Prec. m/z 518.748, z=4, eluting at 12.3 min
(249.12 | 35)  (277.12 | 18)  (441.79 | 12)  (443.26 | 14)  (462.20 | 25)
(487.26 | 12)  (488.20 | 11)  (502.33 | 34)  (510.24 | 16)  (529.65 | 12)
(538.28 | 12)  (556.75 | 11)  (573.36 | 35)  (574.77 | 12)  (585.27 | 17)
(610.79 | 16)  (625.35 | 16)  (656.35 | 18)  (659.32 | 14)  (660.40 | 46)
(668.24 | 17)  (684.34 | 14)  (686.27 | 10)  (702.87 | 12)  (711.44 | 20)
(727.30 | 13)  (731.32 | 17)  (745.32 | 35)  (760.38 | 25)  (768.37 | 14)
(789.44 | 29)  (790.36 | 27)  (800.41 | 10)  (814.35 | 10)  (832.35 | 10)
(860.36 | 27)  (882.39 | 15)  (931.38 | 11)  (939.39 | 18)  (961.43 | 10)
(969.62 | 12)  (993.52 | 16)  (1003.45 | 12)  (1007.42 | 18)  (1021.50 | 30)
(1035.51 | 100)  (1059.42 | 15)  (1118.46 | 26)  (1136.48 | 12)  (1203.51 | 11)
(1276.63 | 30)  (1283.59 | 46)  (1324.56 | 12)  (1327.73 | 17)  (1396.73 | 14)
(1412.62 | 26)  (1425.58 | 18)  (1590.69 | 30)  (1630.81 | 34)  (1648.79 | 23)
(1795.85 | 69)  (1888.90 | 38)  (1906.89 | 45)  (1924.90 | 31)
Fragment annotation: b8-H2O at 1035.51; y16 at 1795.85; y7 at 660.40; y17-H2O at 1906.89; a2 at 249.12; y6 at 573.36; y15-H2O at 1630.81; y5 at 502.33; y17 at 1924.90; y12 at 1276.63; y8 at 789.44; y14^2 at 760.38; y15 at 1648.79; b2 at 277.12; b5 at 668.24; y10^2 at 510.24; y13^2 at 702.87; y11^2 at 574.77; internal-KEDD at 488.20; b14^2 at 814.35
Likeliest peptide: FEFEDKKEDDESAGKVKA
How sure: 99%
Modifications: none
Formula: C90H138N22O34
Calculated monoisotopic mass: 2070.9746 Da
Explained intensity: 45%
Order not fixed by the main ion series: K15-A18

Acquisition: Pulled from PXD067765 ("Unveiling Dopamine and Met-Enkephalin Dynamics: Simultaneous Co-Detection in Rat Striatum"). The sample was prepared from Rattus norvegicus. Recorded for this sample: material: striatal slice releasate; extract: C18 microbead capture. Keep in mind that nobody digested this sample with a protease before measuring it. MS/MS acquired on timsTOF Pro 2.